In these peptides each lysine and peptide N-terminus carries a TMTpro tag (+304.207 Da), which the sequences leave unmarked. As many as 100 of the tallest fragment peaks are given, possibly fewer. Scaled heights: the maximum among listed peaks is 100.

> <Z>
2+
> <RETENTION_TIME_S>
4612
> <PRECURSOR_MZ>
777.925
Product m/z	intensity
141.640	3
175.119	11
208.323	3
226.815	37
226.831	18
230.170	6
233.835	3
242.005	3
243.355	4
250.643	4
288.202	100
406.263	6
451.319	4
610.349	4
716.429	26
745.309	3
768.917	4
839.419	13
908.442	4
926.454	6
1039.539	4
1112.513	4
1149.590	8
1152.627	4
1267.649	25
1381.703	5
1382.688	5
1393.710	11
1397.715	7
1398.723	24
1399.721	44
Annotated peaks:
y1 175.119
y2 288.202
b1 406.263
b3 610.349
y6 716.429
p-H2O++ 768.917
b5 839.419
b6-H2O 908.442
b6 926.454
b7 1039.539
y10 1149.590
b8 1152.627
b9 1267.649
Plausible peptides:
1) TGFNDSLLDIR	0.99
Formula: C62[13C]7H112N16[15N]2O22; Monoisotopic mass: 1553.8374 Da; Explained intensity: 53%; Backbone bonds with an ion: 8 of 10; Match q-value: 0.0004

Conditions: enzyme=trypsin. Instrument of acquisition: Orbitrap Fusion Lumos.